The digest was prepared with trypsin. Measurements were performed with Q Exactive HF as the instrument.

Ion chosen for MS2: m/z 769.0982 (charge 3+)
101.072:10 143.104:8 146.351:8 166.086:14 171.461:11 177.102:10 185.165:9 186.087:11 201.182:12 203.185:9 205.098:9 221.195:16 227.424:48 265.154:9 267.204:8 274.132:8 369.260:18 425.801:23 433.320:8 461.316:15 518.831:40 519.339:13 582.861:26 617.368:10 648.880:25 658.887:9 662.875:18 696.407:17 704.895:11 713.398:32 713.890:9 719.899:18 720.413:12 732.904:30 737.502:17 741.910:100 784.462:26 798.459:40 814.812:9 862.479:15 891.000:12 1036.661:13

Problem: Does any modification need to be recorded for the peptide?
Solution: Yes, report an iTRAQ 8-plex tag on the N-terminus, an iTRAQ 8-plex tag on K1 and carbamidomethylation on C6.

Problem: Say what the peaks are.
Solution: {"166.09": "y1+ +F", "265.15": "y2+ +V", "737.50": "b1+ +[iTRAQ8plex]-K[iTRAQ8plex]", "369.26": "b1++", "425.80": "b2++ +L", "461.32": "b3++ +A", "1036.66": "b4+ +D", "518.83": "b4++", "582.86": "b5++ +Q", "662.88": "b6++ +C[Carbamidomethyl]", "713.40": "b7++ +T", "741.91": "b8++ +G", "798.46": "b9++ +L", "862.48": "b10++ +Q", "891.00": "b11++ +G", "704.90": "b7-NH3++", "732.90": "b8-H2O++", "177.10": "internal-GF-CO", "186.09": "internal-QG", "205.10": "internal-GF", "101.07": "Q immonium"}

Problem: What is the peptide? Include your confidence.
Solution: [iTRAQ8plex]-K[iTRAQ8plex]LADQC[Carbamidomethyl]TGLQGFLVF (near certain)

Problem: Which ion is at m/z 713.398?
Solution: The annotation at m/z 713.398 is b7++, which stands for the first 7 residues (KLADQCT), charge 2+.

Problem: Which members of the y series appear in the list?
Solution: y1 and y2.